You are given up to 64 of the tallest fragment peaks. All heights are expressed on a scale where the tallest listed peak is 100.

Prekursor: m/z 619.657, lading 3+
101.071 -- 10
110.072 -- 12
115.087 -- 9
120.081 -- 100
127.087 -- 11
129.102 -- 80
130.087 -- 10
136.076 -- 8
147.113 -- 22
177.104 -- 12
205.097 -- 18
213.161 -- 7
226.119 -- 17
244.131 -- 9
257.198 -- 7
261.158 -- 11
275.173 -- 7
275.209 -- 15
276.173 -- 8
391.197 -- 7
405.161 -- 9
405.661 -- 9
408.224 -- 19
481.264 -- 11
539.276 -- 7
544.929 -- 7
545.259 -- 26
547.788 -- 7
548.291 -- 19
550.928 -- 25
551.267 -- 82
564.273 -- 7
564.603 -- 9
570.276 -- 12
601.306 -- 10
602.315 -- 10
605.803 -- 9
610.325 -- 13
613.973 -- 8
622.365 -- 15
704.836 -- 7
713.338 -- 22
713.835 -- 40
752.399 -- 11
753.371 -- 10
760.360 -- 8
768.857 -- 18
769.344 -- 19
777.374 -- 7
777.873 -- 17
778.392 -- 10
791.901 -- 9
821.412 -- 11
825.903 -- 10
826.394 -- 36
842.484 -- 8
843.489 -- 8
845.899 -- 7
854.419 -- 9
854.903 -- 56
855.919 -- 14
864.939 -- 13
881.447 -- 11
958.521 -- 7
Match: KSLNEEDGSKFPHIQK [90%]
Matched intensity: 30%
Protein: Sulfatase (Celly_0444, F0R9F7)
Residues: 529-544
Residues the ladder does not order: L3-F11, P12-I14
Interpreted peaks: imm. Q = 101.071; imm. H = 110.072; imm. F = 120.081; y_1-18 = 129.102; y_1-17 = 130.087; y_1 = 147.113; y_2 = 275.173; precursor-17^3+ = 613.973; y_5 = 622.365; y_6-17 = 752.399; b_14^2+ = 791.901; y_14^2+ = 821.412; b_15^2+ = 855.919; y_15^2+ = 864.939

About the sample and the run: The study's record names Cellulophaga lytica and Pseudosulfitobacter pseudonitzschiae. Experimental condition: material: cells from agar colonies; medium: RMAR agar (1.2% agar). Digestion of the proteins employed trypsin. Instrument: Orbitrap Exploris 480 (fragmentation by HCD).